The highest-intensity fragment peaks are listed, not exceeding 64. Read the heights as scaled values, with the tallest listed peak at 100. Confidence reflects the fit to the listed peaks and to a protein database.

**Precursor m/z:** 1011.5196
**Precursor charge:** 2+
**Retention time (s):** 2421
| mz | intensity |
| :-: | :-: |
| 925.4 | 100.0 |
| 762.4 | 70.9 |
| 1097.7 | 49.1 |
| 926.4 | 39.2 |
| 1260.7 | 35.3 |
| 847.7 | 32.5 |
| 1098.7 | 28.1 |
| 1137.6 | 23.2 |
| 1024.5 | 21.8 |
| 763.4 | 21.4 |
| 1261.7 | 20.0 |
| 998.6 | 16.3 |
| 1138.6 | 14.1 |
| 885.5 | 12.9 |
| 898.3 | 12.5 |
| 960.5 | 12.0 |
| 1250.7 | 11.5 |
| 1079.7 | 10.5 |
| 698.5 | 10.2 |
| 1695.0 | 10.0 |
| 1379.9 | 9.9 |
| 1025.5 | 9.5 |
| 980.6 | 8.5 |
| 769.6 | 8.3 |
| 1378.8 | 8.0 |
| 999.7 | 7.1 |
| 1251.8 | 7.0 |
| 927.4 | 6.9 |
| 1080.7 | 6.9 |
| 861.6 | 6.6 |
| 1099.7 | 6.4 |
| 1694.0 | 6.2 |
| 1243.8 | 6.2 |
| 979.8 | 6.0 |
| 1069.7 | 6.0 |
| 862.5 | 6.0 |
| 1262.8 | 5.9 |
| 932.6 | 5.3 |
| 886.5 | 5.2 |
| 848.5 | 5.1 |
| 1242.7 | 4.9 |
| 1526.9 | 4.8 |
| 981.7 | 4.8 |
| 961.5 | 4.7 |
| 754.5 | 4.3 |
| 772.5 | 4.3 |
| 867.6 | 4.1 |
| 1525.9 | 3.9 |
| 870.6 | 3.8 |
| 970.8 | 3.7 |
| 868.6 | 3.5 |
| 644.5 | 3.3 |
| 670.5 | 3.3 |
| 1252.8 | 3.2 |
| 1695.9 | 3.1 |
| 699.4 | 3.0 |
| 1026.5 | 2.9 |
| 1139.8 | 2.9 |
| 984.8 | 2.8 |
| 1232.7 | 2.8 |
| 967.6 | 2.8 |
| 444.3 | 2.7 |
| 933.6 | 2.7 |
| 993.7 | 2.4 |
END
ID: GGITPAFQLLVYPM[+15.9949]LDDR
ID confidence: 0.99
PTMs: oxidation on M14 | Molecular formula: C92H144N22O27S | Calculated mass: 2021.0292 Da | Mass error: -2.2 ppm | Matched intensity: 79% | Bonds covered: 9 of 17 | Order taken from the database: G1-I3, P5-A6, P13-R18
Assignments:
mz,ion
644.5,b7+
754.5,b8-H2O+
762.4,y6+
763.4,y6+ 13C
772.5,b8+
847.7,y14++
867.6,b9-H2O+
885.5,b9+
886.5,b9+ 13C
898.3,y15++
925.4,y7+
926.4,y7+ 13C
980.6,b10-H2O+
998.6,b10+
999.7,b10+ 13C
1024.5,y8+
1025.5,y8+ 13C
1069.7,a11+
1079.7,b11-H2O+
1097.7,b11+
1098.7,b11+ 13C
1137.6,y9+
1138.6,y9+ 13C
1242.7,b12-H2O+
1243.8,b12-NH3+
1250.7,y10+
1251.8,y10+ 13C
1260.7,b12+
1261.7,b12+ 13C
1378.8,y11+
1525.9,y12+
1694.0,y14+

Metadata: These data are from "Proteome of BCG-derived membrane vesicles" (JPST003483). Species: Mycobacterium tuberculosis variant bovis BCG. The sample: strain: BCG; material: membrane vesicles; extract: SDS-PAGE in-gel tryptic digest. Digestion protease: trypsin. MS used: LTQ Orbitrap Velos Pro. Fragments were measured at unit resolution, so match them within 0.5 m/z.